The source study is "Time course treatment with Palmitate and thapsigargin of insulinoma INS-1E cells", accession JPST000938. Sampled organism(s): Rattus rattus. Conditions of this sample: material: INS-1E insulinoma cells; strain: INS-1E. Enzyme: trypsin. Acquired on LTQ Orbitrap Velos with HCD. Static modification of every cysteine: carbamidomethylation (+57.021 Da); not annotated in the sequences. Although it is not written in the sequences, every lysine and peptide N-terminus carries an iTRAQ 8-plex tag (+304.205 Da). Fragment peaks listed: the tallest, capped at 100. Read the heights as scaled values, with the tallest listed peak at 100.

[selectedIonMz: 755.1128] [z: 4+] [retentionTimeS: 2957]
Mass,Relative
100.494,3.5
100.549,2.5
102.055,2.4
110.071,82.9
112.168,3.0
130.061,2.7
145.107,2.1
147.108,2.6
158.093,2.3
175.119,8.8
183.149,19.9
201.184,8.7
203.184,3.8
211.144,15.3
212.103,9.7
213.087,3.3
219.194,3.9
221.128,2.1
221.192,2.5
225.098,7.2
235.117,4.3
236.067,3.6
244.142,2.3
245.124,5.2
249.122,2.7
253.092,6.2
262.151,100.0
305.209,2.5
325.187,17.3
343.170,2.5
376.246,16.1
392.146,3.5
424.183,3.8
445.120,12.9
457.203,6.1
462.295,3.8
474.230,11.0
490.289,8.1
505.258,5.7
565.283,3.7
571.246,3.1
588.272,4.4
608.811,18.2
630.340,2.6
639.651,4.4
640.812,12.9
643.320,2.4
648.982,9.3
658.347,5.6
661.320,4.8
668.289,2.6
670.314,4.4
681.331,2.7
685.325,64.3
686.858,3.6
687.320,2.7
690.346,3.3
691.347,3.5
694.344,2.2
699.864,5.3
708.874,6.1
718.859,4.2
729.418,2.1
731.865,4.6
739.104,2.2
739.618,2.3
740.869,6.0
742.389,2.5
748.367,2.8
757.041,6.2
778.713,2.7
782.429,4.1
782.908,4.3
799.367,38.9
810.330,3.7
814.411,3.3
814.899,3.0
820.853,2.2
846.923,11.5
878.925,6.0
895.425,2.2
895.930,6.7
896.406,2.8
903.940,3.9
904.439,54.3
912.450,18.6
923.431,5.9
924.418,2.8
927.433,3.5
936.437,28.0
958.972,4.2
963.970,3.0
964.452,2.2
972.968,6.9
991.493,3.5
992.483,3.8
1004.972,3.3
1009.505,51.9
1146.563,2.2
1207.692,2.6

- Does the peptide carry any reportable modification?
  Yes, it bears oxidation on M3.

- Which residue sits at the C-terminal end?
  R (arginine).

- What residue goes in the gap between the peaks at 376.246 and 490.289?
  They sit 114.043 apart, and that matches asparagine (N) (residue mass 114.043).

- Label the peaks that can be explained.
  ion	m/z
imm E	102.06
imm H	110.07
y1-NH3	158.09
y1	175.12
internal PL-CO	183.15
internal PL	211.14
internal NP	212.10
internal PD	213.09
internal TF-CO	221.13
internal DH-CO	225.10
internal HP	235.12
y2-H2O	244.14
y2-NH3	245.12
internal TF	249.12
internal DH	253.09
y2	262.15
intact tag	305.21
internal PLN	325.19
y6^2	343.17
b1	376.25
internal FED	392.15
internal PNPD	424.18
y4-NH3	457.20
a2	462.30
y4	474.23
b2	490.29
y9^2	505.26
y5-NH3	571.25
y5	588.27
b9^2	640.81
b15^3	670.31
y6	685.33
b10^2	690.35
b4	694.34
b5-CH4SO	729.42
b11-H2O^2	731.87
prec-CH4SO^4	739.10
b11^2	740.87
y7	799.37
b12^2	814.41
b13^2	878.93
y8-NH3	895.43
y8	912.45
b14-H2O^2	927.43
b14^2	936.44
y9-H2O	991.49
y9-NH3	992.48
b15^2	1004.97
y9	1009.51
y10	1146.56

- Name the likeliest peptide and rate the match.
  ANM[+15.9949]GVSREDVTFEDHPLNPNPDSR
Confidence: 99%
Other candidates: none found

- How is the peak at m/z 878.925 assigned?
  m/z 878.925: b13^2, the first 13 residues (ANMGVSREDVTFE), charge 2+.

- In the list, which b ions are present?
  b1, b2, b4, b9, b10, b11, b12, b13, b14 and b15.